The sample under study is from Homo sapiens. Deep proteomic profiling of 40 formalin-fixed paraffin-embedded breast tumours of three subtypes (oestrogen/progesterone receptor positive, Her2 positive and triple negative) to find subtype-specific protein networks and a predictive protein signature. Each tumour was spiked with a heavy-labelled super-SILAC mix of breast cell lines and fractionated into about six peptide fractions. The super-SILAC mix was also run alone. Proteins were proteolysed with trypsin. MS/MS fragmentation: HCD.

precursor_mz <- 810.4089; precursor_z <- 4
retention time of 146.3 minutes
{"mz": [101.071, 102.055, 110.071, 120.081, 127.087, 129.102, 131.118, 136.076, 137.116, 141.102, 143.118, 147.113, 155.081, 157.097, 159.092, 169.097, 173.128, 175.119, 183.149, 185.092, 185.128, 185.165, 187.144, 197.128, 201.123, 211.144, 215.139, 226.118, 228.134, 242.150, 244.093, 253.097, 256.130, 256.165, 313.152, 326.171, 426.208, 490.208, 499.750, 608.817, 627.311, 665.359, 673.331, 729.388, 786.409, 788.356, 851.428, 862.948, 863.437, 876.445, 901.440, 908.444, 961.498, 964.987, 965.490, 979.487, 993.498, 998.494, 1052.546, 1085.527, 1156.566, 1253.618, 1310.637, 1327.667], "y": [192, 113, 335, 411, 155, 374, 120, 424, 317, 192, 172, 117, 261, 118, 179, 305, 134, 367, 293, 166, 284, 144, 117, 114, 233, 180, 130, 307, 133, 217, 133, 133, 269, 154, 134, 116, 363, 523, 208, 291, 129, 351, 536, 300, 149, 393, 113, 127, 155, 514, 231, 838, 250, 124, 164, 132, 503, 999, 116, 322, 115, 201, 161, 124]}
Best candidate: M(+15.99)ARDPQRFVVIQNEDLGPASPLDSTFYR
ID confidence: near certain, 99%
Modified residues: oxidation on M1 | Molecular formula: C142H220N40O45S | Calculated mass: 3237.5877 Da | Explained intensity: 69% | Backbone bonds with an ion: 15 of 27 | Organism: Homo sapiens | Neutral mass: 3237.606 Da
Marked peaks:
101.071 → imm Q
102.055 → imm E
120.081 → imm F
136.076 → imm Y
141.102 → int. PA-CO
155.081 → b(2)-CH4SO
157.097 → int. SP-CO
169.097 → int. PA
175.119 → y(1)
183.149 → int. PL-CO
185.092 → int. SP
211.144 → int. PL
226.118 → int. PQ
242.150 → int. IQ
244.093 → int. NE
256.130 → int. PAS
313.152 → int. GPAS
326.171 → int. PLD
426.208 → b(4)-CH4SO
490.208 → b(4)
499.750 → y(8)++
608.817 → b(10)++
627.311 → y(11)++
665.359 → b(11)++
673.331 → y(5)
729.388 → b(12)++
786.409 → b(13)++
788.356 → y(6)
901.440 → y(7)
908.444 → b(15)++
964.987 → b(16)++
965.490 → b(16)++ isotope
993.498 → b(17)++
998.494 → y(8)
1085.527 → y(9)
1156.566 → y(10)
1253.618 → y(11)
1310.637 → y(12)